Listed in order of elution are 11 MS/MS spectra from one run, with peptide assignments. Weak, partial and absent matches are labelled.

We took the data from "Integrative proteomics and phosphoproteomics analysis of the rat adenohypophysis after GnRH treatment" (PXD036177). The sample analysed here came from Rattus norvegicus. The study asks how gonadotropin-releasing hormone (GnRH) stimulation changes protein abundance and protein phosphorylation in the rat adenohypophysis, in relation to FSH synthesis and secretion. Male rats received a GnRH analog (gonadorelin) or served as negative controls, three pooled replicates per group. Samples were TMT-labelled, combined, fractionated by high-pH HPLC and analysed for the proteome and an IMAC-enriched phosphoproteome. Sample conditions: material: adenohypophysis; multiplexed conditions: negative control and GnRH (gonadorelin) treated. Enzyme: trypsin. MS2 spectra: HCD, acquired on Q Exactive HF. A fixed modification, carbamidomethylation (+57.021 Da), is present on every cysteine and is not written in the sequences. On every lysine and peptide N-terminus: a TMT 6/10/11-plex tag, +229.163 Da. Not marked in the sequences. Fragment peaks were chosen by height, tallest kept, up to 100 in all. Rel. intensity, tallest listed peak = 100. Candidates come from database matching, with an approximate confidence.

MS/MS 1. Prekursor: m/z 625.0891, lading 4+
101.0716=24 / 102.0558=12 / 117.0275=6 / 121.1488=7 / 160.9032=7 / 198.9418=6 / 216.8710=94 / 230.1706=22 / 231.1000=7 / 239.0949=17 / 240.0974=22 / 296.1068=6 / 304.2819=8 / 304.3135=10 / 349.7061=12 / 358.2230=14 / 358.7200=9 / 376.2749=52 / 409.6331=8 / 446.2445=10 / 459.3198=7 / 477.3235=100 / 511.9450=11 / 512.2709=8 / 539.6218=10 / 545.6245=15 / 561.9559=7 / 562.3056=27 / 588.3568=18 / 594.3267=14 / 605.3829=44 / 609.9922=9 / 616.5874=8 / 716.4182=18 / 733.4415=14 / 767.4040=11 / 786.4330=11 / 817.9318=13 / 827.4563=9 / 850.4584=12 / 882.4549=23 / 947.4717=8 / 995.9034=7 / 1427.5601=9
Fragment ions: {"y2": 477.3235, "y1": 376.2749, "y3": 605.3829, "Q immonium": 101.0716, "b10++": 882.4549, "tag ion": 230.1706, "y4-NH3": 716.4182, "y3-NH3": 588.3568, "b9+++": 545.6245, "y4": 733.4415, "y4-H2O++": 358.2230, "b9++": 817.9318, "E immonium": 102.0558, "b8+++": 511.9450, "b8++": 767.4040, "int(ET)": 231.1000}
Potential peptides: {"RKQEEQM(+15.99)ETEQQTK via the M+1 peak": "more likely than not"}

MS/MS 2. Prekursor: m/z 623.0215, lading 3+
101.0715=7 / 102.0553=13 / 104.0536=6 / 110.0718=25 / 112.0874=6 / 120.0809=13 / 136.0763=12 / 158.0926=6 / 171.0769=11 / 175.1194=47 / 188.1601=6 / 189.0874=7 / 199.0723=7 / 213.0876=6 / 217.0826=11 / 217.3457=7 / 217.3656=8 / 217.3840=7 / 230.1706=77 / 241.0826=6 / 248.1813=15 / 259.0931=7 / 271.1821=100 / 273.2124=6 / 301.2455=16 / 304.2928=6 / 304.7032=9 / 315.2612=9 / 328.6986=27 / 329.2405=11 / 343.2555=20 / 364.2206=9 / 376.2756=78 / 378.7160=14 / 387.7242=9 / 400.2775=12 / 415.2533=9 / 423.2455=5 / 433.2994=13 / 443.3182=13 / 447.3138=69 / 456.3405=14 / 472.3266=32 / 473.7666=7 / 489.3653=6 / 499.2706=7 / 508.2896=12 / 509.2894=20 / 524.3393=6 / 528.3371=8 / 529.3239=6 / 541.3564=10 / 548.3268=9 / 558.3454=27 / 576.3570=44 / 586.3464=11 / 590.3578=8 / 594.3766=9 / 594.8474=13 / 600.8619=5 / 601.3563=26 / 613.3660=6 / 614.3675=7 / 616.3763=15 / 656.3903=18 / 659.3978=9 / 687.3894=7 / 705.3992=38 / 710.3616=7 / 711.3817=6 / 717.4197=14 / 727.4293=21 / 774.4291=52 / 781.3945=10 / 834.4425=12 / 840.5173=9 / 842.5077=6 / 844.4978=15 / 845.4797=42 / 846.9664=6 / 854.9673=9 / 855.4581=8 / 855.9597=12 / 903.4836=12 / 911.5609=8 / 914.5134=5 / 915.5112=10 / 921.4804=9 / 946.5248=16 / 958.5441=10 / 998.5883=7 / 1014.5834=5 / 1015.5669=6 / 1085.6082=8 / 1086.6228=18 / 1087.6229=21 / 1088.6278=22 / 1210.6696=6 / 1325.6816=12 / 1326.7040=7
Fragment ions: {"y4++": 271.1821, "tag ion": 230.1706, "y1": 175.1194, "y5++": 328.6986, "b5": 727.4293, "b4": 656.3903, "b11": 1325.6816, "y4": 541.3564, "b2": 415.2533, "b6": 840.5173, "b3": 528.3371, "b7": 911.5609, "b8": 998.5883, "Q immonium": 101.0715, "b10": 1210.6696, "R-NH3 immonium": 112.0874, "y4-NH3": 524.3393, "y1-NH3": 158.0926}
Potential peptides: {"GQIQALASPDDPIRR via the M+1 peak": "almost certain"}
Share of listed intensity explained: 25% | Species: Rattus norvegicus

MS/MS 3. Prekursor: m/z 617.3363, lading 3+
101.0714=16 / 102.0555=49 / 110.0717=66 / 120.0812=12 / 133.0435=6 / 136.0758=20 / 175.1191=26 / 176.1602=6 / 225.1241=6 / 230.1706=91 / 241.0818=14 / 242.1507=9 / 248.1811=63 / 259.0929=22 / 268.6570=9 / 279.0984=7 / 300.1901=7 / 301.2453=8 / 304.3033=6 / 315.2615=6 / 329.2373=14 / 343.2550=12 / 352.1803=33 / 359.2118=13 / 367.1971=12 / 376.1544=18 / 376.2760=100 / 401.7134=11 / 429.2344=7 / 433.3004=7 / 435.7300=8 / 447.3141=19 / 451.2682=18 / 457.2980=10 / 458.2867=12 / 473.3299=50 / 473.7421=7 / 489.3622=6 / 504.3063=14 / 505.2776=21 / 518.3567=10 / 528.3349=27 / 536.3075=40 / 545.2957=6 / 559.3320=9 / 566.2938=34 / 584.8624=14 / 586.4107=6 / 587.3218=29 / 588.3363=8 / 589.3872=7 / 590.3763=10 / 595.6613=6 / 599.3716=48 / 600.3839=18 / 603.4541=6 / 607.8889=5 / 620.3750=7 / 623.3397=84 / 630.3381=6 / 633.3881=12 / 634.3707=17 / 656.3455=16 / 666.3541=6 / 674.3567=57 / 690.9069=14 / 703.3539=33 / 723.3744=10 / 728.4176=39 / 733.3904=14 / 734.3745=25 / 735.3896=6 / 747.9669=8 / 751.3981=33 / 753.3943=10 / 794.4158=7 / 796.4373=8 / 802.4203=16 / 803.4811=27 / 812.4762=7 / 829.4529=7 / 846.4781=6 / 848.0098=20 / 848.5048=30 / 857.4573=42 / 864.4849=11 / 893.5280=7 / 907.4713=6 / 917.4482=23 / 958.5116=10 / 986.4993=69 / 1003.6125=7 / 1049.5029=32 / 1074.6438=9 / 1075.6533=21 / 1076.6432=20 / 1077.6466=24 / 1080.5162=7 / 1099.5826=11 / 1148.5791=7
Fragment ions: {"y1": 376.2760, "tag ion": 230.1706, "y3": 623.3397, "b7": 986.4993, "E immonium": 102.0555, "b4": 599.3716, "b6": 857.4573, "y2": 536.3075, "b5": 728.4176, "y4": 751.3981, "b3": 528.3349, "y4-NH3": 734.3745, "Q immonium": 101.0714, "y4-H2O": 733.3904, "b1": 329.2373, "y4-H2O++": 367.1971, "y5": 864.4849, "b8": 1099.5826, "a7": 958.5116, "b2": 457.2980, "y2++": 268.6570, "a1": 301.2453, "C(cam) immonium": 133.0435, "y5-H2O": 846.4781}
Potential peptides: {"VQAAEEELQSCK": "highly likely"}
Share of listed intensity explained: 40% | Species: Rattus norvegicus

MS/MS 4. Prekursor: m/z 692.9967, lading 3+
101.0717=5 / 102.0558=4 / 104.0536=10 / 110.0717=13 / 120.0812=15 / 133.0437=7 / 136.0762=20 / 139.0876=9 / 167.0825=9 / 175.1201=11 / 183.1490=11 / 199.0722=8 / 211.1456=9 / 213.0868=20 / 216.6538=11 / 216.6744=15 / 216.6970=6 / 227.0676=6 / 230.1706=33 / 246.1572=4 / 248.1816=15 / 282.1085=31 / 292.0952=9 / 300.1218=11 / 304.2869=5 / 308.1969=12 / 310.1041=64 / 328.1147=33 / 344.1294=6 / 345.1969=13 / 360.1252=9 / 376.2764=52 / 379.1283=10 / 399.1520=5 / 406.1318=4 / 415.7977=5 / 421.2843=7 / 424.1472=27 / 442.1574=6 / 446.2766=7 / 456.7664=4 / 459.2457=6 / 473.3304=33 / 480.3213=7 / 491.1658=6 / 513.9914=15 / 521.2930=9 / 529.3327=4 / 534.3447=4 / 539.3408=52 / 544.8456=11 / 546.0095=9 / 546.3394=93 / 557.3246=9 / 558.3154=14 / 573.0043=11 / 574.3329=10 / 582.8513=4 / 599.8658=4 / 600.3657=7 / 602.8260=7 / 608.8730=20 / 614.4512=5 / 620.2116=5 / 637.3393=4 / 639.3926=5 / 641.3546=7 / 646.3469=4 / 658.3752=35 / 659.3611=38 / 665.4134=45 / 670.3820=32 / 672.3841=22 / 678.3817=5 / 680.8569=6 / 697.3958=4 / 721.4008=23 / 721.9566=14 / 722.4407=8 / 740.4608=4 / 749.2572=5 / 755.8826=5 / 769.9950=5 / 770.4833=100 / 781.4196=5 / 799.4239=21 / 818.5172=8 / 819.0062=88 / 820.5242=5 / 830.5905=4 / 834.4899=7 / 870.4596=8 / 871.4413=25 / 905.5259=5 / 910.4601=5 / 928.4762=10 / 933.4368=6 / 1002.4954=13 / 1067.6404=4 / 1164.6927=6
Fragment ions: {"y2": 539.3408, "y1": 376.2764, "b4": 659.3611, "tag ion": 230.1706, "y3": 670.3820, "b6": 871.4413, "y4": 799.4239, "Y immonium": 136.0762, "b3": 558.3154, "b1": 345.1969, "b7": 1002.4954, "y5": 928.4762, "M immonium": 104.0536, "b4-H2O": 641.3546, "b2": 459.2457, "int(PDMM(+15.99))": 491.1658, "int(PDM)": 344.1294, "int(PDMM(+15.99)E)": 620.2116, "y4-H2O": 781.4196, "int(PDMM(+15.99)EE)": 749.2572, "y5-H2O": 910.4601, "E immonium": 102.0558, "int(M(+15.99)EE)": 406.1318}
Potential peptides: {"N(+0.98)NVTPDMM(+15.99)EEMYK": "highly likely", "N(+0.98)NVTPDM(+15.99)MEEMYK": "less likely"}
The doubt is over which residue is modified.
Share of listed intensity explained: 26%

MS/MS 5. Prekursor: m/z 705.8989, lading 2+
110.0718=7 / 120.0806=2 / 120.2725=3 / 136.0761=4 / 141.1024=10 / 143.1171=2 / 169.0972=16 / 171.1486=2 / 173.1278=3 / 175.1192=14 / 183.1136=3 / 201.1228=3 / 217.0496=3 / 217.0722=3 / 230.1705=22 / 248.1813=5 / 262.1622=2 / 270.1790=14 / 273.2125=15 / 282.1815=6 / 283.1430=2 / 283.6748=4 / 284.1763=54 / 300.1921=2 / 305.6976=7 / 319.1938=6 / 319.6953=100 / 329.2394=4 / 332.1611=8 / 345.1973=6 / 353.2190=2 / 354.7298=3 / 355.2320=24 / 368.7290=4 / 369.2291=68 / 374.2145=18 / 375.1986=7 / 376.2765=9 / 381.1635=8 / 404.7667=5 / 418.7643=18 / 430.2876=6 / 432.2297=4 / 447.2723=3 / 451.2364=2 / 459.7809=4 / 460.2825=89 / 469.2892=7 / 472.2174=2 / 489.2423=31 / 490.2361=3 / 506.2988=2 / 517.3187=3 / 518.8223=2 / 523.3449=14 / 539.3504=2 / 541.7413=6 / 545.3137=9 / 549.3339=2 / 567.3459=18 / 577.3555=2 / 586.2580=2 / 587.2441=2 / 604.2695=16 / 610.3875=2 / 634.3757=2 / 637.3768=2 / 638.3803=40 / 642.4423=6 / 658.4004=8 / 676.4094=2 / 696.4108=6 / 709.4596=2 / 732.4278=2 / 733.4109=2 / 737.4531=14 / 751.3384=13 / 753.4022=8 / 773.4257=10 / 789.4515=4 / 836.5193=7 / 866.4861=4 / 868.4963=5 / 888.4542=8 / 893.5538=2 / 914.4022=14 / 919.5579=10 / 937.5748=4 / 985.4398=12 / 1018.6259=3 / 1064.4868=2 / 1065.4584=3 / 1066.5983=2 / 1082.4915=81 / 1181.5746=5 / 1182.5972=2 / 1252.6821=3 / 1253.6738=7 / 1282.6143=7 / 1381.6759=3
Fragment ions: {"tag ion": 230.1705, "y2": 523.3449, "b5": 773.4257, "y1": 376.2765, "b3": 545.3137, "y4": 753.4022, "b4": 658.4004, "b6": 888.4542, "b1": 345.1973, "y5": 866.4861, "b2": 432.2297, "a3": 517.3187, "F immonium": 120.0806, "y7": 1066.5983}
Potential peptides: {"DSIIN(+0.98)DFK": "highly likely"}
Share of listed intensity explained: 11% | Species: Rattus norvegicus

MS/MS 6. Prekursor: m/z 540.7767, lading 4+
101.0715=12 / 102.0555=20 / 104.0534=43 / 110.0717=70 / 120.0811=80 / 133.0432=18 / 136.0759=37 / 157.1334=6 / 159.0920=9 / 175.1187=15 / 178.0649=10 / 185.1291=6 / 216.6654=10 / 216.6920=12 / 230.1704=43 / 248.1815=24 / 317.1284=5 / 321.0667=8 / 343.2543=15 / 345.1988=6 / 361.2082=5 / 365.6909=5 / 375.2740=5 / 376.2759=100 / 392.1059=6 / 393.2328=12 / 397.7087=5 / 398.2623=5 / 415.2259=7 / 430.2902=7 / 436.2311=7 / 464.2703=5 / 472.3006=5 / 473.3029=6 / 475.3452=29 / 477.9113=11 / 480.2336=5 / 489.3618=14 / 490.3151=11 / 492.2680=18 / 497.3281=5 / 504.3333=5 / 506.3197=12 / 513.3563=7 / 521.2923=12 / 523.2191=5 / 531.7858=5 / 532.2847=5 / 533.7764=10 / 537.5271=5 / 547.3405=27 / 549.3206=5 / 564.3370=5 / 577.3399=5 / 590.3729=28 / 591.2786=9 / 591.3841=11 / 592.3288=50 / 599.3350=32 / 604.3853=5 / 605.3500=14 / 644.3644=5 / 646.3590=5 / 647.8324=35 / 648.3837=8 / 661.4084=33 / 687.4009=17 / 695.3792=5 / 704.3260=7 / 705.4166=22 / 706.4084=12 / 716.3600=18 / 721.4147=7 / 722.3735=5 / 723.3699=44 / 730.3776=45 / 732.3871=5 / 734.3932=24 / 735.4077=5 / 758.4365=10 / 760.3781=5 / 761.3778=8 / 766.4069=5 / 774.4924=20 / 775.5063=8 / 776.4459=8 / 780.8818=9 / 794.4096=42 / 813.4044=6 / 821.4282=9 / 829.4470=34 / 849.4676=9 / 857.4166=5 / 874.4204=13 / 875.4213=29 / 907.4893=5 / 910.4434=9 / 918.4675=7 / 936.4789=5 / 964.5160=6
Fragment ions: {"y1": 376.2759, "b4": 592.3288, "b5": 723.3699, "M immonium": 104.0534, "tag ion": 230.1704, "b6": 794.4096, "Y immonium": 136.0759, "y16-NH3++": 875.4213, "y3": 547.3405, "y5": 705.4166, "C(cam) immonium": 133.0432, "y5-H2O": 687.4009, "b3": 521.2923, "b1": 393.2328, "y2": 490.3151, "y6-H2O": 758.4365, "y4": 648.3837, "y6": 776.4459, "y7-H2O": 918.4675, "b8": 964.5160, "int(CCA)": 392.1059, "a6": 766.4069, "y7": 936.4789, "int(GVC)": 317.1284, "b7": 907.4893, "a4": 564.3370, "a5": 695.3792}
Potential peptides: {"YGAAMALGVCCAGTGNK via the M+1 peak": "almost certain"}
Share of listed intensity explained: 38% | Species: Rattus norvegicus

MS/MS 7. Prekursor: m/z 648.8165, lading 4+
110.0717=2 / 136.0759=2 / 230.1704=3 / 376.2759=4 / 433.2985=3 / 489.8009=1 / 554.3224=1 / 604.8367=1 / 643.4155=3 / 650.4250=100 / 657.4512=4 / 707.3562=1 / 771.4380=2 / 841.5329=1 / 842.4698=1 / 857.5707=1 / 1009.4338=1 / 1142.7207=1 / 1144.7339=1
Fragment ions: {"y1": 376.2759, "y2": 433.2985, "tag ion": 230.1704, "Y immonium": 136.0759, "b7": 1009.4338, "y9++": 604.8367}
Potential peptides: {"DFSEDQ(+0.98)GYPDPPNPCPLGK": "about even"}

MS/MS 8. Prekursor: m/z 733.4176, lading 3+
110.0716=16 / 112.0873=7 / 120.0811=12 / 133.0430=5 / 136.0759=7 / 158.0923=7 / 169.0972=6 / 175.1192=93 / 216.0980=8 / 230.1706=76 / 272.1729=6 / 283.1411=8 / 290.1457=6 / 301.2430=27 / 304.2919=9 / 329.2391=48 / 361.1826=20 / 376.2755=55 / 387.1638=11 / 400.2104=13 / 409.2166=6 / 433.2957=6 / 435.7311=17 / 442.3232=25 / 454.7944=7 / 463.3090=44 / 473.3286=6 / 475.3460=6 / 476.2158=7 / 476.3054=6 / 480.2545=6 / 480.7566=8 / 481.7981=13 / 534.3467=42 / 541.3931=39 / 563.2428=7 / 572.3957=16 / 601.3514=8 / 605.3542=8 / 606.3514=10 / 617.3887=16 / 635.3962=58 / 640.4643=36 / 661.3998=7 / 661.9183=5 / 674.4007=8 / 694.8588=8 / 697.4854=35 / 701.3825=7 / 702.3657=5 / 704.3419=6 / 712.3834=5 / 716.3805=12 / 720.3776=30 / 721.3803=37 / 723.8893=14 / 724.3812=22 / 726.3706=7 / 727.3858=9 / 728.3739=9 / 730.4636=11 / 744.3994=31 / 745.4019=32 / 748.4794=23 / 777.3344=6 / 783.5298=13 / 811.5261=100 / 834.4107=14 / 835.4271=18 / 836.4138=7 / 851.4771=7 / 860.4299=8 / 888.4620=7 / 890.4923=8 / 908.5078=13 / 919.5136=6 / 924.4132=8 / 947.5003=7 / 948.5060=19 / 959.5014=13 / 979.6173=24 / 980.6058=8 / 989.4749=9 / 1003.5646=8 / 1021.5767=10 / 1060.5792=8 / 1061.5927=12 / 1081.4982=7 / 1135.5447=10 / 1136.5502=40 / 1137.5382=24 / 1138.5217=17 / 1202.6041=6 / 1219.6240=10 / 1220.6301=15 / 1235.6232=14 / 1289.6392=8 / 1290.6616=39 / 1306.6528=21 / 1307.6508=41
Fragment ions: none
Potential peptides: no peptide assigned

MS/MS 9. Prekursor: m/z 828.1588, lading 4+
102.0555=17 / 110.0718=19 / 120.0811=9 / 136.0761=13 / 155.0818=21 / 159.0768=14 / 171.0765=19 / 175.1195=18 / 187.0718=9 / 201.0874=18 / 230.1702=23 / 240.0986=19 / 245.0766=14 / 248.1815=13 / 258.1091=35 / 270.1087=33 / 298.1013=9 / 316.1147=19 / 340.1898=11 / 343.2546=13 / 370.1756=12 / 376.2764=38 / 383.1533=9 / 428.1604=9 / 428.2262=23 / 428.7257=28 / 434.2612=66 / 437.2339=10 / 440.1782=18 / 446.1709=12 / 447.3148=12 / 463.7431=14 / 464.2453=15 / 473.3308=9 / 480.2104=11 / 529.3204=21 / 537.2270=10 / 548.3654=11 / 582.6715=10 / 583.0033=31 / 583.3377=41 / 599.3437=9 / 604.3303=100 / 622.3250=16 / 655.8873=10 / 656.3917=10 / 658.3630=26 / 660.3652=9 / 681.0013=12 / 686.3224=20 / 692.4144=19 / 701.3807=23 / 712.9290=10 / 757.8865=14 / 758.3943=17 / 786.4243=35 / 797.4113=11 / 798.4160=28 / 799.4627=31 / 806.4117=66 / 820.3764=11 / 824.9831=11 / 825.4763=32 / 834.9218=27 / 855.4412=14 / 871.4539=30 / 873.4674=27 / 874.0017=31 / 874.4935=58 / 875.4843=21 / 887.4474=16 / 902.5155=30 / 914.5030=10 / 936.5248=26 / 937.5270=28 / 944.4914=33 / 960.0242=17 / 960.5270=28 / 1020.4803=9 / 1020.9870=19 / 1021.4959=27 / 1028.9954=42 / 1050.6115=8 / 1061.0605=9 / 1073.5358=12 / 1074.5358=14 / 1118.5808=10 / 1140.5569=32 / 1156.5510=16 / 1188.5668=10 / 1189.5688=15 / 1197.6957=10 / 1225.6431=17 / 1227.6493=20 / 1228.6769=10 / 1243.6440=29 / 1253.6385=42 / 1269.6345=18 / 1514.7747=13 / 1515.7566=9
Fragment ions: {"b4": 604.3303, "b2": 434.2612, "y15++": 806.4117, "y20++": 1028.9954, "b11": 1253.6385, "y8": 944.4914, "int(GPD)": 270.1087, "b10": 1140.5569, "b7": 871.4539, "y11": 1243.6440, "y16++": 834.9218, "y20-NH3++ M+2": 1021.4959, "b5": 701.3807, "tag ion": 230.1702, "y20-NH3++ M+1": 1020.9870, "H immonium": 110.0718, "y6": 692.4144, "int(P(+15.99)GPDG)": 440.1782, "y1": 175.1195, "y11-H2O": 1225.6431, "y14++ M+1": 758.3943, "y11++": 622.3250, "y8-H2O++ M+1": 464.2453, "y8-H2O++": 463.7431, "y14++": 757.8865, "y14": 1514.7747, "int(PGSM(+15.99)G)": 446.1709, "int(PP(+15.99)GPD)": 480.2104, "y15-H2O++": 797.4113, "F immonium": 120.0811, "y20-NH3++": 1020.4803}
Potential peptides: {"GFP(+15.99)GPP(+15.99)GPDGLPGSM(+15.99)GPP(+15.99)GTP(+15.99)SVDHGFLVTR": "less likely"}

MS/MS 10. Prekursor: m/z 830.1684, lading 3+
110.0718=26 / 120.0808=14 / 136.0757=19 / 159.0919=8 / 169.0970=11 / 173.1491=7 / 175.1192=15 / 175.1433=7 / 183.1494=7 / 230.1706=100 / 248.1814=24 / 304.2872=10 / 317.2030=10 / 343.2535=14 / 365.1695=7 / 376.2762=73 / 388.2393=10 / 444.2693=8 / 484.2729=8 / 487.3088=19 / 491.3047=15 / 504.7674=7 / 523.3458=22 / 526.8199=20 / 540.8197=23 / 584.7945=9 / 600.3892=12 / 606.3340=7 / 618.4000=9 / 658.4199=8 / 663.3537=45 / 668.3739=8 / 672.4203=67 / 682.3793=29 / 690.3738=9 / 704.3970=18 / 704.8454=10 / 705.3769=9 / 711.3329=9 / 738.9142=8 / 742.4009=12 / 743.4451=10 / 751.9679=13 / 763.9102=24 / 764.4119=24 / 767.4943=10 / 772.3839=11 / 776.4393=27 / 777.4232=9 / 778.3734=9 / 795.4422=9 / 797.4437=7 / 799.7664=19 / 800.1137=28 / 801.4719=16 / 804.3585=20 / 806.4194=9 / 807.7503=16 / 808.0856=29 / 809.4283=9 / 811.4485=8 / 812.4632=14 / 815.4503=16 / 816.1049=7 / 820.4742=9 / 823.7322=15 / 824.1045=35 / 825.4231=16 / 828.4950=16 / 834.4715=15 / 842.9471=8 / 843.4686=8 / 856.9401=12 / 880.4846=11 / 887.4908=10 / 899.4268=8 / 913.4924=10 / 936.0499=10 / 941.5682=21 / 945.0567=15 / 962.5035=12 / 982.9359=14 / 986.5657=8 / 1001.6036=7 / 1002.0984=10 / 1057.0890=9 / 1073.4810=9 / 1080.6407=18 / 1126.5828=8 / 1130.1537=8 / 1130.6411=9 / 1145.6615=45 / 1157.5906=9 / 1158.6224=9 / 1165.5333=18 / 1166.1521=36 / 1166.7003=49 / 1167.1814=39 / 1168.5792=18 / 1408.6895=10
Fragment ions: {"tag ion": 230.1706, "y1": 376.2762, "b9++": 672.4203, "y8": 1145.6615, "b3": 487.3088, "y5": 834.4715, "y13++": 945.0567, "b6-H2O": 812.4632, "y9++": 751.9679, "b4": 600.3892, "b1": 317.2030, "y9-NH3++": 743.4451, "b14++": 936.0499, "y14++ M+1": 1002.0984, "b2": 388.2393, "y3": 618.4000, "b8": 986.5657, "y14++": 1001.6036}
Potential peptides: {"SAVITEGVKPTLSELEK": "almost certain"}
Share of listed intensity explained: 27% | Species: Rattus norvegicus

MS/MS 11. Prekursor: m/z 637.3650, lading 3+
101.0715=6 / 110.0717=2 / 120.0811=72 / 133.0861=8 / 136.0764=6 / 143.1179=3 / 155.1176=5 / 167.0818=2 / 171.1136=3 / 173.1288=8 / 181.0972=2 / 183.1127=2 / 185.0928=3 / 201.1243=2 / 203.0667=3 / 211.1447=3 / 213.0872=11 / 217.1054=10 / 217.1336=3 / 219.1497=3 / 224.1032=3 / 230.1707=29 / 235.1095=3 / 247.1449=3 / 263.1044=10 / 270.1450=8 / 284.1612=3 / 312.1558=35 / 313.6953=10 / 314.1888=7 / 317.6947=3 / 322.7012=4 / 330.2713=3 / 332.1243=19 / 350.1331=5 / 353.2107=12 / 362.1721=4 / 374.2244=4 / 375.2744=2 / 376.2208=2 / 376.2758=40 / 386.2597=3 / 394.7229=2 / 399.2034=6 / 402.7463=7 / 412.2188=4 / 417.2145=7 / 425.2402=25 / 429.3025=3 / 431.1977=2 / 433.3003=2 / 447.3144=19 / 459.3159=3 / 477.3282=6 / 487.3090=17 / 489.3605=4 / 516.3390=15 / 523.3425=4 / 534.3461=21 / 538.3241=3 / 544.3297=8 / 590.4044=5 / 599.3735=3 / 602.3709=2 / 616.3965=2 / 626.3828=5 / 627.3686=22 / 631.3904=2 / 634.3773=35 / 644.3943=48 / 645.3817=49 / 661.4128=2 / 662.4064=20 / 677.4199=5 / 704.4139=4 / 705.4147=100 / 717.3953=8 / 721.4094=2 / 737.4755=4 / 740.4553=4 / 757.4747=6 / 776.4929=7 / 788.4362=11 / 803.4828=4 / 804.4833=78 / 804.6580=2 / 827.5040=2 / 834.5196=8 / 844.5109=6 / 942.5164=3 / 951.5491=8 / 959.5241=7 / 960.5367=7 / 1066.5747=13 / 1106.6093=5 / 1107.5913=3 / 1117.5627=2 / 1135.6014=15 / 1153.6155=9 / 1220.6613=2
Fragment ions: none
Potential peptides: unidentified